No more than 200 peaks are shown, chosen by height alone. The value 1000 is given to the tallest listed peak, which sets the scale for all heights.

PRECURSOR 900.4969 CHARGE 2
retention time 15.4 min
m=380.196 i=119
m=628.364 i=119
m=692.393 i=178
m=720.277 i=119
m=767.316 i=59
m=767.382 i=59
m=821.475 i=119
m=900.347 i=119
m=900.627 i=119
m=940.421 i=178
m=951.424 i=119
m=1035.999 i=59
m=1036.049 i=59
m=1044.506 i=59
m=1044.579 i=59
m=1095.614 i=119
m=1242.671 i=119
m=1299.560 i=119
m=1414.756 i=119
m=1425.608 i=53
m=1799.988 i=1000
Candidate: ASKVLEQLSGQTPVQSK, probability 90%
Elemental formula: C77H134N22O27 | Matched intensity: 50% | Bonds covered: 5 of 16 | Order not shown by the fragments: A1-S2, K3-V4, L5-E6, L8-T12, P13-K17
Fragment annotation: [(628.36, "b6"), (821.48, "y15++"), (1044.58, "y10"), (1242.67, "b12"), (1414.76, "y13"), (1799.99, "parent")]

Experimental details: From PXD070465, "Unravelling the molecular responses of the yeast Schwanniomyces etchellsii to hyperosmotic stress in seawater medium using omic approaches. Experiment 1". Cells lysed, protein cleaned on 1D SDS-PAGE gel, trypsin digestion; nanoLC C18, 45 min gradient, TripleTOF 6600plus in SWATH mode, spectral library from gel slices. Sample conditions: organism: Schwanniomyces etchellsii; strain: CECT 11406; material: yeast cells. Proteins were cut into peptides with trypsin. Acquisition instrument: TripleTOF 6600+.